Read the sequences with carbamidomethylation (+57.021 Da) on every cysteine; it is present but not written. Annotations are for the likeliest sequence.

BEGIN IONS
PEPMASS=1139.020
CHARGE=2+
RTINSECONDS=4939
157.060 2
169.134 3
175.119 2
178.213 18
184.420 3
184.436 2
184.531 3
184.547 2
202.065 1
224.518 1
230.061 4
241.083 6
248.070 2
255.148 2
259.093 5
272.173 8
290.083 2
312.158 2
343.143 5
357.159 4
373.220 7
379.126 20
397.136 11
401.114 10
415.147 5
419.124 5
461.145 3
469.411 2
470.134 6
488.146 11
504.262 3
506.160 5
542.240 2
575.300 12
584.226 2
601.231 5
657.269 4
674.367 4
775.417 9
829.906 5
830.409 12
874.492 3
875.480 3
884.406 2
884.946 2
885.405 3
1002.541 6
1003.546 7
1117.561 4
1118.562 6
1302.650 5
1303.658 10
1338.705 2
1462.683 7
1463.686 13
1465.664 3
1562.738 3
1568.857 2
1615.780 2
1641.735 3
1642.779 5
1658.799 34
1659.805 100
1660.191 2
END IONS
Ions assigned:
y1 +R 175.119
y2 +P 272.173
y3 +T 373.220
y4 +M 504.262
y5 +A 575.300
y6 +V 674.367
y7 +T 775.417
y8 +V 874.492
y9 +Q 1002.541
y10 +D 1117.561
y12 +GQ 1302.650
y13 +C 1462.683
y15 +PV 1658.799
y15++ 829.906
b2 +EE 259.093
b3 +C 419.124
b4 +S 506.160
y2-NH3 255.148
b2-H2O 241.083
b3-H2O 401.114
b4-H2O 488.146
b5-H2O 601.231
internal PVC 357.159
internal CGQD 461.145
internal PVCGQ 542.240
internal PVCGQD 657.269
y9 isotope 1003.546
Assignment: EECSIPVCGQDQVTVAMTPR (almost certain)
Calculated mass: 2276.0235 Da | Cleavages seen: 16 of 19

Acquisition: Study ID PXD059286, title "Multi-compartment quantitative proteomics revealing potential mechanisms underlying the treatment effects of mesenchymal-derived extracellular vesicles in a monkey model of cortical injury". Sample origin: Macaca mulatta. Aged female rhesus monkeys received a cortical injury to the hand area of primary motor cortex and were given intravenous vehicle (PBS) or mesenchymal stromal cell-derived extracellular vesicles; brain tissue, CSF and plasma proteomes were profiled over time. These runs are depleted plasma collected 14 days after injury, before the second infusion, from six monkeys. Peptides were produced with trypsin as the protease. Instrument: Orbitrap Fusion Lumos, HCD.